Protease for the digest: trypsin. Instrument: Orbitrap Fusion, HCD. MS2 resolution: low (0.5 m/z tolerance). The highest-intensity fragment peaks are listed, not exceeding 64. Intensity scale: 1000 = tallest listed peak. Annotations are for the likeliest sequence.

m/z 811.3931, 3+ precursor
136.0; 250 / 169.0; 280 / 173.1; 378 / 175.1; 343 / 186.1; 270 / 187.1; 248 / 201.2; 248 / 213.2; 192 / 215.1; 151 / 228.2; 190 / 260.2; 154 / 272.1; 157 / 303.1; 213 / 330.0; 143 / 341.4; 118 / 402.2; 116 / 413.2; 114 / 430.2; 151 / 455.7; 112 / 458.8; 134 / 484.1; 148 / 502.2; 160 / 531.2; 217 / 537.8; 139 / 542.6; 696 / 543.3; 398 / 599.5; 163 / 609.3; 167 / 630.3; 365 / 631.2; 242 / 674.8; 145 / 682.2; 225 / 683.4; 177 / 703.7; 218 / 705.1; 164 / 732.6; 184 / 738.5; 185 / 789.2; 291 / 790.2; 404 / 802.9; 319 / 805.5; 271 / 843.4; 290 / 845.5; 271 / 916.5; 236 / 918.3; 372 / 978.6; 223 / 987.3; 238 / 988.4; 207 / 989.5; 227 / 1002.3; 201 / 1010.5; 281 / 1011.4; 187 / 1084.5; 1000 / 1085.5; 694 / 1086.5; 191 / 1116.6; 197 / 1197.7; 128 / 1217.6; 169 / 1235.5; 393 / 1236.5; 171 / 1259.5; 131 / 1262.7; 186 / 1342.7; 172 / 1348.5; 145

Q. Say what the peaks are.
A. 175.1 y1 +R, 303.1 y2 +Q, 682.2 y5 +HIE, 845.5 y6 +Y, 916.5 y7 +A, 458.8 y7(2+), 987.3 y8 +A, 1084.5 y9 +P, 1197.7 y10 +L, 599.5 y10(2+), 502.2 b4, 789.2 b7 +SSL, 918.3 b8 +E, 1235.5 b11 +TTD, 1348.5 b12 +L, 674.8 b12(2+), 484.1 b4-18, 542.6 y9(2+) or y14-18(3+), 609.3 b11-18(2+) or y16-18(3+), 805.5 prec-18(3+), 136.0 Imm-Y, 1085.5 y9 iso1, 1236.5 b11 iso1

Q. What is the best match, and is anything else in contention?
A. (ac)-MNTISSLETTDLPAAYHIEQR
Reliability: 90%
Runners-up: none close